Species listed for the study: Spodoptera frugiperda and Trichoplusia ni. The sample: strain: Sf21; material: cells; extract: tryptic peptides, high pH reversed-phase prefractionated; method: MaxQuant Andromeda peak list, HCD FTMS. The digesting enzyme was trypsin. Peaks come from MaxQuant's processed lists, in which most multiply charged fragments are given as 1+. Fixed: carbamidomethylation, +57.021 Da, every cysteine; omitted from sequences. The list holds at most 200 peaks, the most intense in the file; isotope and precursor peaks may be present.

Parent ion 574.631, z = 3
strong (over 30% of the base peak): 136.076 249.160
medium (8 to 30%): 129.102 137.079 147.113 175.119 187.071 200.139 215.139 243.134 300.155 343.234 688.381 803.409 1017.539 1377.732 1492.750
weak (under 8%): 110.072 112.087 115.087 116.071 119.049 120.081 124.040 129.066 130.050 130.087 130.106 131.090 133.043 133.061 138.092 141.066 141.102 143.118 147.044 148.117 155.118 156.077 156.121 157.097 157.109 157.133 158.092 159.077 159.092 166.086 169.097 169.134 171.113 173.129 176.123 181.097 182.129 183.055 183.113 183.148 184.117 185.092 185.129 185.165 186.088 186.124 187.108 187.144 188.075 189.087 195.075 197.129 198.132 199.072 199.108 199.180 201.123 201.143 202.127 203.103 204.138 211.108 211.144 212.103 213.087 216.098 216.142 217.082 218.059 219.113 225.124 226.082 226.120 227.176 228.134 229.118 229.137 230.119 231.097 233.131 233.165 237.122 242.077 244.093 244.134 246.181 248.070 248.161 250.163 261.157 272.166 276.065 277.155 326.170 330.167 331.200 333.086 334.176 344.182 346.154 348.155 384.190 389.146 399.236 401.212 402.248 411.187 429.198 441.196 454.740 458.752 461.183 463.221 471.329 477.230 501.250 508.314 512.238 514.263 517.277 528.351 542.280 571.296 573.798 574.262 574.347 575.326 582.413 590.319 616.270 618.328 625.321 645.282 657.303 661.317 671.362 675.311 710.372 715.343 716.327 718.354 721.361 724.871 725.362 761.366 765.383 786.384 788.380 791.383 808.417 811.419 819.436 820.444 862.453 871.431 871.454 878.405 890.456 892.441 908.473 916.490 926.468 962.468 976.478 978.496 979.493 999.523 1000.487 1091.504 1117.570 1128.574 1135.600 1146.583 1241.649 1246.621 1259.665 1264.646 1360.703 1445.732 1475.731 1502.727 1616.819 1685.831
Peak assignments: [(147.113, "y1 +K"), (246.181, "y2 +V"), (343.234, "y3 +P"), (471.329, "y4 +K"), (528.351, "y5 +G"), (688.381, "y6 +C"), (803.409, "y7 +D"), (916.490, "y8 +L"), (458.752, "y8^2"), (1017.539, "y9 +T"), (1146.583, "y10 +E"), (1259.665, "y11 +L"), (1445.732, "y13 +AD"), (277.155, "b2 +YL"), (463.221, "b4 +AD"), (129.102, "y1-H2O"), (130.087, "y1-NH3"), (786.384, "y7-NH3"), (999.523, "y9-H2O"), (1128.574, "y10-H2O"), (1241.649, "y11-H2O"), (249.160, "a2"), (157.133, "int(LA-CO)"), (159.077, "int(AD-CO)"), (169.134, "int(PV-CO)"), (185.129, "int(LA)"), (186.124, "int(GK)"), (187.071, "int(AD)"), (187.144, "int(TL-CO)"), (197.129, "int(PV)"), (201.123, "int(DL-CO)"), (203.103, "int(ET-CO)"), (213.087, "int(ET-H2O)"), (215.139, "int(TL)"), (218.059, "int(CG)"), (225.124, "int(LE-H2O)"), (229.118, "int(DL)"), (231.097, "int(ET)"), (243.134, "int(LE)"), (248.070, "int(DC-CO)"), (276.065, "int(DC)"), (300.155, "int(LAD)"), (326.170, "int(LET-H2O)"), (330.167, "int(TLD)"), (333.086, "int(DCG)"), (344.182, "int(LET)"), (346.154, "int(CGK)"), (389.146, "int(LDC)"), (429.198, "int(ADLE)"), (461.183, "int(DCGK)"), (133.043, "Imm-C(cam)"), (136.076, "Imm-Y"), (130.106, "y1-H2O 13C"), (131.090, "y1-NH3 13C"), (137.079, "Imm-Y 13C"), (148.117, "y1 13C"), (188.075, "int(AD) 13C"), (198.132, "int(PV) 13C"), (202.127, "int(DL-CO) 13C"), (216.142, "int(TL) 13C"), (230.119, "int(DL) 13C"), (250.163, "a2 13C")]
Proposed peptides:
- YLADLETLDCGKPVK, probability 50%
- YLGELETLDCGKPVK, probability 40%
More than one sequence is compatible with the scan.